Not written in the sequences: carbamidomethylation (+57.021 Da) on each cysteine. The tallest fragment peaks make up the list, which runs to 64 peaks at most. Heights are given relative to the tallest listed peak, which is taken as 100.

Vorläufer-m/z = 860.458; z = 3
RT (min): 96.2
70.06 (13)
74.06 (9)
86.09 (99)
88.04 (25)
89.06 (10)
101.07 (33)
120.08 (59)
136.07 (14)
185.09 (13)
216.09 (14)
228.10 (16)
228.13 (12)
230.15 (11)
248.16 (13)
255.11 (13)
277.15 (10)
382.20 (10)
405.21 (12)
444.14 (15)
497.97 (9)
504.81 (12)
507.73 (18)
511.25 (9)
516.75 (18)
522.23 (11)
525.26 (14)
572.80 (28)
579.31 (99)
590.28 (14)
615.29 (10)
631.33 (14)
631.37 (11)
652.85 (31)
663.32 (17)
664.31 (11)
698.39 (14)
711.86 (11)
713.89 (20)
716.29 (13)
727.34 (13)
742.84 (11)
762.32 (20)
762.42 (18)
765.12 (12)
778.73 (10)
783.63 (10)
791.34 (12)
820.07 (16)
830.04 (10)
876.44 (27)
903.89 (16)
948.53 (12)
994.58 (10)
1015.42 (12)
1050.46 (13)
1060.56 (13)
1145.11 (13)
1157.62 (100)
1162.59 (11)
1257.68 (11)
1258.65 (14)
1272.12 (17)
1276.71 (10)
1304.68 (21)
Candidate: LYQMQINGTLLFPAINVNDSVTK (confidence 90%)
Modifications: none; Molecular formula: C116H187N29O35S; Calculated monoisotopic mass: 2578.3465 Da; Backbone bonds with an ion: 10 of 22; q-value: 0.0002; Observed mass: 2578.352 Da; Residues whose order the peaks leave open: L1-Y2, M4-Q5, I6-L10, A14-I15, N16-V17, N18-V21, T22-K23
Identified fragments: {"70.06": "P immonium", "86.09": "L/I immonium", "101.07": "Q immonium", "120.08": "F immonium", "136.07": "Y immonium", "230.15": "y2-H2O", "248.16": "y2", "277.15": "b2", "405.21": "b3", "579.31": "y11++", "652.85": "y12++", "663.32": "y6", "664.31": "b5", "876.44": "y8", "1060.56": "y10", "1157.62": "y11", "1162.59": "b10", "1257.68": "b11-H2O", "1258.65": "b11-NH3", "1304.68": "y12"}

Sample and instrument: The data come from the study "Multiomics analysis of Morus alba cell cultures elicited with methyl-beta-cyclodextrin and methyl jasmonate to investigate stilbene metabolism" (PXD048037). Species of origin: Morus alba. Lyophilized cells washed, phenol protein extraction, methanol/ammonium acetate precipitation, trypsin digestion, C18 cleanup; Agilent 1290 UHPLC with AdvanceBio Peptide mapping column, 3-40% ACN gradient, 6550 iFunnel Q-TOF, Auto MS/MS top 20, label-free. Sample details: material: suspension culture cells; extract: total protein, phenol extraction, tryptic digest; time: 72 h. Digestion enzyme: trypsin. Instrument used: 6550 iFunnel Q-TOF LC/MS. Fragmentation used: CID.